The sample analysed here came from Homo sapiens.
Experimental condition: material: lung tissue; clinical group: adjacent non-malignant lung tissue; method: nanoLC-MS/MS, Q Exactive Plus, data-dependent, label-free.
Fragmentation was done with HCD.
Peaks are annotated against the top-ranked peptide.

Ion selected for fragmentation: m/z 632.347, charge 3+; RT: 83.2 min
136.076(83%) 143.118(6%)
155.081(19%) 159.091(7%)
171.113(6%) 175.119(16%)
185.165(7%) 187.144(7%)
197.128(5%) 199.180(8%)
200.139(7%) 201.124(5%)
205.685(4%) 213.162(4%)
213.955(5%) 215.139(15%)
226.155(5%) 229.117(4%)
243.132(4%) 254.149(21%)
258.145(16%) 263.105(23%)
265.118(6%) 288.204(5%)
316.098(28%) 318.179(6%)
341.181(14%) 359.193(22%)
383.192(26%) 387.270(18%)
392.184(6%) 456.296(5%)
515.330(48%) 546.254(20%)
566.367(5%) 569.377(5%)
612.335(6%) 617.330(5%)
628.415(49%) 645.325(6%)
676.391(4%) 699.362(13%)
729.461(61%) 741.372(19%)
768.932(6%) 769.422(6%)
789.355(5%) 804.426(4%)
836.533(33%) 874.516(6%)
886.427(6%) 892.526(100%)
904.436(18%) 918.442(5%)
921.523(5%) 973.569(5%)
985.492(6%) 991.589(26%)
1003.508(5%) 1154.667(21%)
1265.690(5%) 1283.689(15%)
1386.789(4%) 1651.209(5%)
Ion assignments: 175.119 (y1 +R) | 288.204 (y2 +L) | 387.270 (y3 +V) | 515.330 (y4 +Q) | 628.415 (y5 +I) | 729.461 (y6 +T) | 892.526 (y7 +Y) | 991.589 (y8 +V) | 1154.667 (y9 +Y) | 1283.689 (y10 +E) | 768.932 (y13(2+) +PGV) | 258.145 (b3 +SGL) | 359.193 (b4 +T) | 612.335 (b7 +PGV) | 741.372 (b8 +E) | 904.436 (b9 +Y) | 1003.508 (b10 +V) | 874.516 (y7-H2O) | 973.569 (y8-H2O) | 1265.690 (y10-H2O) | 341.181 (b4-H2O) | 886.427 (b9-H2O) | 985.492 (b10-H2O) | 143.118 (GL-CO internal) | 155.081 (PG internal) | 171.113 (GL internal) | 185.165 (VL-CO internal) | 187.144 (LT-CO internal) | 197.128 (LT-H2O internal) | 201.124 (VE-CO internal) | 213.162 (VL internal) | 215.139 (LT internal) | 229.117 (VE internal) | 254.149 (PGV internal) | 265.118 (YT internal) | 383.192 (PGVE internal) | 392.184 (VEY internal) | 546.254 (PGVEY internal) | 645.325 (PGVEYV internal) | 136.076 (imm. Y)
Ranking:
1) SGLTPGVEYVYTIQVLR	99%
Modified residues: none
Chemical formula: C87H139N21O26
Intensity explained: 79%
Protein's organism: Homo sapiens
Residues whose order the peaks leave open: S1-L3, P5-V7